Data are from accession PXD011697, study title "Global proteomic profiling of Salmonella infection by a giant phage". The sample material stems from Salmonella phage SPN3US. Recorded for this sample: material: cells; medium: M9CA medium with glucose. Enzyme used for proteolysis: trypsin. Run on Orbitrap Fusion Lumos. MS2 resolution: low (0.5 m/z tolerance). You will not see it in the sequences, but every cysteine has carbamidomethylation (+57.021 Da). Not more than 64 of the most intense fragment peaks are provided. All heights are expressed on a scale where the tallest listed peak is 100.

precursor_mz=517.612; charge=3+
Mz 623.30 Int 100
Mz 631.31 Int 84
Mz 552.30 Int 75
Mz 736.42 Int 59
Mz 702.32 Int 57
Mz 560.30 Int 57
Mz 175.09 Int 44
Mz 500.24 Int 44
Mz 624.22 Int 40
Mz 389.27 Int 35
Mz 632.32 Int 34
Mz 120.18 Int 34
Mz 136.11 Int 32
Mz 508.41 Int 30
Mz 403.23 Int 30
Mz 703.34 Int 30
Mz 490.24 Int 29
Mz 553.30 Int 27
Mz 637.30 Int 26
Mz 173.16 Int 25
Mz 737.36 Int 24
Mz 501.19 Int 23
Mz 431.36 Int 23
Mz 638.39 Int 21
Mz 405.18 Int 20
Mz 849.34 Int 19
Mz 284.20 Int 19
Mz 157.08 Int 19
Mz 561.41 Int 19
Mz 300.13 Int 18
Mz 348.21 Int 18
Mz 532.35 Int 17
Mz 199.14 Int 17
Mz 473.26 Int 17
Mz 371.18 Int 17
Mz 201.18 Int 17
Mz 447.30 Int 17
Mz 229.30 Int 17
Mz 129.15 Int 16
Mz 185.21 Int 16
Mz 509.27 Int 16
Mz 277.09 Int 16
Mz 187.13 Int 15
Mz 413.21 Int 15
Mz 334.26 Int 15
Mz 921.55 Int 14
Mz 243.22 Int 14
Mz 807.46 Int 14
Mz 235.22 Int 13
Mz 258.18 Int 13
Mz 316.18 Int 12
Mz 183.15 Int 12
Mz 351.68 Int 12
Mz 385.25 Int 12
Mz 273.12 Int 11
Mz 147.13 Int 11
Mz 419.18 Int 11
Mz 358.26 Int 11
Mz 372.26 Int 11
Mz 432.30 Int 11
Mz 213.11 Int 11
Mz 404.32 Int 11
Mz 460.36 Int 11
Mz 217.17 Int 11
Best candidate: [Delta:H(2)C(2)]-IGSFEAALLAYVDR [85%]
Calculated monoisotopic mass: 1549.8140 Da | Intensity explained: 60% | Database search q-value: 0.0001 | Observed mass: 1549.814 Da
Fragment assignments: {"120.18": "Imm-F", "136.11": "Imm-Y", "157.08": "y1-H2O", "175.09": "y1", "273.12": "y2-NH3", "284.20": "b3", "351.68": "b7++", "371.18": "y3-H2O", "389.27": "y3", "403.23": "a4", "413.21": "b4-H2O", "431.36": "b4", "500.24": "b10++", "552.30": "y4", "553.30": "y4 M+1", "560.30": "b5", "561.41": "b5 M+1", "623.30": "y5", "624.22": "y5 M+1", "631.31": "b6", "632.32": "b6 M+1", "702.32": "b7", "703.34": "b7 M+1", "736.42": "y6", "737.36": "y6 M+1"}